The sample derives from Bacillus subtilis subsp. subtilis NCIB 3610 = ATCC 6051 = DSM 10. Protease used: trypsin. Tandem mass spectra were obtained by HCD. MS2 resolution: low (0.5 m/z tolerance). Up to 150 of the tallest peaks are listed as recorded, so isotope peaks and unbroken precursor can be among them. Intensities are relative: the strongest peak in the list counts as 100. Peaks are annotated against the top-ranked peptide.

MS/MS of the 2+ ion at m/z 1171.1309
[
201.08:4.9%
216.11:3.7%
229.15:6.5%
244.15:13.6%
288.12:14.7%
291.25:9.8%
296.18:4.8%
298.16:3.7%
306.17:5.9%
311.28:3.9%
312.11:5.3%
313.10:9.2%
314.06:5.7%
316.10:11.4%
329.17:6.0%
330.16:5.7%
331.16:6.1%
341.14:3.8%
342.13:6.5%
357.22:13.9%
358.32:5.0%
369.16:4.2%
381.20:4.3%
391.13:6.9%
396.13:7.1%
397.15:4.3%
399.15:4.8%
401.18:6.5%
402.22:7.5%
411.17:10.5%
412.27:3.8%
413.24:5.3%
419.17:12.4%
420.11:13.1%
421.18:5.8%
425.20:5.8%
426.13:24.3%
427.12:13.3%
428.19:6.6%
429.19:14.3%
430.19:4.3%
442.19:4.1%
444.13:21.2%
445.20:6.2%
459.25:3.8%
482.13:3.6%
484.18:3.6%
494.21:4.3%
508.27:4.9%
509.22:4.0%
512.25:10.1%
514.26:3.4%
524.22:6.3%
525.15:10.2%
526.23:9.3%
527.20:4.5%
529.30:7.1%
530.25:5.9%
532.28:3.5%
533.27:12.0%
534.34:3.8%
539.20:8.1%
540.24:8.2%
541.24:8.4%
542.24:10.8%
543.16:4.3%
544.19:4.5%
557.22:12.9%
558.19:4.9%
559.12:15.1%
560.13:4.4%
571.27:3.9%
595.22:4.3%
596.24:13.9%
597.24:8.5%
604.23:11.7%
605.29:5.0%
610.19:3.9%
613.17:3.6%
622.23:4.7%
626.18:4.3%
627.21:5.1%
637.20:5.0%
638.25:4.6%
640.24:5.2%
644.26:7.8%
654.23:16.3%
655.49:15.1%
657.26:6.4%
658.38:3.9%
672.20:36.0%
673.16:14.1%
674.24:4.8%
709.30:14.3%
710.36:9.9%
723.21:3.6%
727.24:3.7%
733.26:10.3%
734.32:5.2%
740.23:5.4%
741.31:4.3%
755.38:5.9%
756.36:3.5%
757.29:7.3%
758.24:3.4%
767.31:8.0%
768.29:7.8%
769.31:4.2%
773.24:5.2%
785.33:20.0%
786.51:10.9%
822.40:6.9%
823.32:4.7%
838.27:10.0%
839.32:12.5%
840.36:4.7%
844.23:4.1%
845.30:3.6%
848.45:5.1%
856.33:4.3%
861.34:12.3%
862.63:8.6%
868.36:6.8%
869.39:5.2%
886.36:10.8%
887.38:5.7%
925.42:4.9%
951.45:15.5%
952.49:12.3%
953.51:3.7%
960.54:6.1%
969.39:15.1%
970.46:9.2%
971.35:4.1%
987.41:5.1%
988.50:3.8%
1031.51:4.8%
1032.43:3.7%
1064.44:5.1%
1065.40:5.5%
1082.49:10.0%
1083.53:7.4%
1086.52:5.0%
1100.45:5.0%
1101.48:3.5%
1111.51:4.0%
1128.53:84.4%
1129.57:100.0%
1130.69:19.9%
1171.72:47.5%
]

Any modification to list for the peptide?
No, none.

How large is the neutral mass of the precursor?
(m/z − 1.00728) × 2 = 2340.247 Da.

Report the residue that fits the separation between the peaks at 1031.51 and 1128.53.
The peaks are 97.02 apart, matching proline (P) with residue mass 97.05.

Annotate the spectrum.
291.25: y3 +SGK
420.11: y4 +E
533.27: y5 +I
604.23: y6 +A
733.26: y7 +E
861.34: y8 +Q
1031.51: y10 +AV
1128.53: y11 +P
229.15: b2 +ID
357.22: b3 +Q
444.13: b4 +S
557.22: b5 +L
672.20: b6 +D
785.33: b7 +I
886.36: b8 +T
987.41: b9 +T
1100.45: b10 +I
1111.51: y11-NH3
426.13: b4-H2O
539.20: b5-H2O
540.24: b5-NH3
654.23: b6-H2O
767.31: b7-H2O
868.36: b8-H2O
969.39: b9-H2O
1082.49: b10-H2O
201.08: a2
329.17: a3
644.26: a6
445.20: b4+i
534.34: y5+i
558.19: b5+i
605.29: y6+i
673.16: b6+i
734.32: y7+i
786.51: b7+i
887.38: b8+i
988.50: b9+i
1032.43: y10+i
1101.48: b10+i

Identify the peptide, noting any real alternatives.
IDQSLDITTILPAVQEAIESGK 0.99

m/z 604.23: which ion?
The peak at m/z 604.23 belongs to y6, i.e. the last 6 residues (AIESGK), charge 1+.

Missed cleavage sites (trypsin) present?
No.